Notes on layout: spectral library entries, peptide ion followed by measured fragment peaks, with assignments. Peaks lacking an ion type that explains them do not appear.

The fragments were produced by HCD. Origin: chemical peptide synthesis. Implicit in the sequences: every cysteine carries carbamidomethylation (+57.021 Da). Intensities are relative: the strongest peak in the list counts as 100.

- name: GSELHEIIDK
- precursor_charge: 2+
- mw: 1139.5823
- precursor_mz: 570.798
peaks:
127.050[2] "b2-18"
129.102[10] "y1-18"
130.087[3] "y1-17"
145.061[4] "b2"
147.113[17] "y1"
244.129[3] "y2-18"
256.093[10] "b3-18"
262.140[20] "y2"
274.103[16] "b3"
359.194[4] "a4"
369.176[2] "b4-18"
375.224[11] "y3"
377.708[4] "y6(2+)"
387.186[9] "b4"
434.250[15] "y7(2+)"
488.310[6] "y4"
489.768[5] "y8-18(2+)"
496.252[3] "a5"
498.772[15] "y8(2+)"
524.247[13] "b5"
542.283[10] "y9(2+)"
561.794[100] "precursor-18(2+)"
617.351[17] "y5"
653.292[8] "b6"
754.410[34] "y6"
766.370[12] "b7"
867.500[9] "y7"
879.461[13] "b8"
994.483[17] "b9"
Match confidence: confident

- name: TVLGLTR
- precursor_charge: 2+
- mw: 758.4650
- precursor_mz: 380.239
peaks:
173.128[60] "a2"
201.123[37] "b2"
276.166[1] "y2"
280.182[6] "y5(2+)"
314.207[2] "b3"
371.233[1] "b4"
389.251[2] "y3"
446.272[25] "y4"
559.356[100] "y5"
658.425[1] "y6"
Match confidence: confident

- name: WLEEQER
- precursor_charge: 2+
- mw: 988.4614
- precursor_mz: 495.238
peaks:
159.092[14] "Imm-W"
175.119[5] "y1"
272.176[46] "a2"
300.170[32] "b2"
304.160[4] "y2"
429.210[4] "b3"
432.221[6] "y3"
486.234[15] "precursor-18(2+)"
486.724[100] "precursor-17(2+)"
543.258[2] "y4-18"
561.259[16] "y4"
672.298[5] "y5-18"
686.315[2] "b5"
690.305[93] "y5"
803.391[24] "y6"
Match confidence: confident